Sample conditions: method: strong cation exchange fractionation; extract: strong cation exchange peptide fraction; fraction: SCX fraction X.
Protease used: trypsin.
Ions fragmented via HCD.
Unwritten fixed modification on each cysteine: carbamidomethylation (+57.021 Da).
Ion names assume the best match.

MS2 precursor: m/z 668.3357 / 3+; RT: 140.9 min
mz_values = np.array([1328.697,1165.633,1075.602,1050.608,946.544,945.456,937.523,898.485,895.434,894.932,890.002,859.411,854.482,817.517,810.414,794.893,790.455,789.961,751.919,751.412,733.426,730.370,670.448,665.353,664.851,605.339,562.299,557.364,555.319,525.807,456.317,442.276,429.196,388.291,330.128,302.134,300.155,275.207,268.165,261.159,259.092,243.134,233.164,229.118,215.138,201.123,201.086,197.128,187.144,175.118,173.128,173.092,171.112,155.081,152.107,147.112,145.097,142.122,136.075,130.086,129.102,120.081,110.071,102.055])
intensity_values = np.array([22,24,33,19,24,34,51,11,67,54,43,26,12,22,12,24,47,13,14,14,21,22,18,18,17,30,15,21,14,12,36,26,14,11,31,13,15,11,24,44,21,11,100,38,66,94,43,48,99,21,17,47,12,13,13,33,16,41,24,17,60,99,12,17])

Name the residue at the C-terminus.
Arginine, written R.

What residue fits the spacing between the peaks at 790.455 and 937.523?
The step is 147.068; phenylalanine (F) has residue mass 147.068 and matches it.

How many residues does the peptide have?
Number of residues: 17.

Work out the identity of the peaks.
175.12 -> y1 | 442.28 -> y4 | 605.34 -> y5 | 733.43 -> y6 | 790.46 -> y7 | 937.52 -> y8 | 1050.61 -> y9 | 525.81 -> y9^2 | 1165.63 -> y10 | 1328.70 -> y11 | 664.85 -> y11^2 | 730.37 -> y12^2 | 794.89 -> y13^2 | 859.41 -> y14^2 | 894.93 -> y15^2 | 945.46 -> y16^2 | 215.14 -> b2 | 197.13 -> b2-18 | 268.17 -> b3-18 | 187.14 -> a2 | 145.10 -> int(TA-28) | 155.08 -> int(GP) | 173.09 -> int(TA) | 201.09 -> int(AE) | 201.12 -> int(DI-28) | 229.12 -> int(DI) | 233.16 -> int(IF-28) | 259.09 -> int(EE) | 261.16 -> int(IF) | 302.13 -> int(TAE) | 330.13 -> int(AEE) | 102.06 -> imm. E | 120.08 -> imm. F | 136.08 -> imm. Y | 665.35 -> y11^2 isotope | 895.43 -> y15^2 isotope

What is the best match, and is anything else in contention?
ITAEEMYDIFGKYGPIR (confident)

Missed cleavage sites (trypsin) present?
Total missed: 1 (after K12).